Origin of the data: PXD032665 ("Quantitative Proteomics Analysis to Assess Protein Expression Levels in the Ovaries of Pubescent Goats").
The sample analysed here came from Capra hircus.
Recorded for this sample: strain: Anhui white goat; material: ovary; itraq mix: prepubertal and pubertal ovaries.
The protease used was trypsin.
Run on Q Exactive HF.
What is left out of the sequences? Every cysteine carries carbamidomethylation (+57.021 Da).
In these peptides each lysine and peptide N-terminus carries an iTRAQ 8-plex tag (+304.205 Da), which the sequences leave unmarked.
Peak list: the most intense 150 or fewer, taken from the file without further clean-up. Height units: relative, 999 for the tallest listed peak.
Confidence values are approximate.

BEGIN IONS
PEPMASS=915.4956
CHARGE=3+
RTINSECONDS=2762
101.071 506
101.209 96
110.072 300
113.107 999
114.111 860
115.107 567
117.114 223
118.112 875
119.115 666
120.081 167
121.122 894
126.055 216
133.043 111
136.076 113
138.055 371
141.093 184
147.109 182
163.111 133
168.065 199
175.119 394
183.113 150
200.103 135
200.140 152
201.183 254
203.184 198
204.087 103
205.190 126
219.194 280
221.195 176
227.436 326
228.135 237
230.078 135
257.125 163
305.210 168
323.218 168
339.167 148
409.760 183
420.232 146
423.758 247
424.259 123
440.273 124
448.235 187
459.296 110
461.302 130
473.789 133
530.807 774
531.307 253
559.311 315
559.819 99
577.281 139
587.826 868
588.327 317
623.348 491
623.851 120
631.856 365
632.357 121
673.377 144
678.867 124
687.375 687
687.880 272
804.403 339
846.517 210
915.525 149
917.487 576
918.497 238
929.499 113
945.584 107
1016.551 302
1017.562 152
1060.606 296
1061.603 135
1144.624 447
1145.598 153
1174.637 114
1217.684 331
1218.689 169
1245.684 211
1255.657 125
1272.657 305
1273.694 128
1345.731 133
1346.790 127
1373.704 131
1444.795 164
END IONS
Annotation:
  113.107 reporter ion
  121.122 reporter ion
  118.112 reporter ion
  587.826 b9++
  114.111 reporter ion
  530.807 b7++
  687.375 b11++
  119.115 reporter ion
  917.487 y7+
  115.107 reporter ion
  101.071 imm Q
  623.348 b10++
  1144.624 y9+
  175.119 y1+
  804.403 y6+
  1217.684 a10+
  588.327 b9++ isotope
  559.311 b8++
  1272.657 y10+
  1016.551 y8+
  1060.606 b7+
  687.880 b11++ isotope
  531.307 b7++ isotope
  423.758 b5++
  918.497 y7+ isotope
  228.135 internal QV
  117.114 reporter ion
  1245.684 b10+
  846.517 b5+
  448.235 y3+
  1218.689 a10+ isotope
  305.210 tag ion
  257.125 internal QQ
  1017.562 y8+ isotope
  200.140 internal QV-CO
  577.281 y4+
  200.103 internal AQ
  1061.603 b7+ isotope
  230.078 internal DGG
  1255.657 y10-NH3+
  678.867 b11-NH3++
  424.259 b5++ isotope
  623.851 b10++ isotope
  1174.637 b9+
  133.043 imm C(cam)
  945.584 b6+
Putative IDs:
1) RVASQVDGGAQVQQVLNIECLR (high, 99%)
Precursor mass error: -2.0 ppm; Bonds covered: 15 of 21; Neutral mass: 2743.465 Da; Residues the ladder does not order: R1-Q5, N17-I18, C20-L21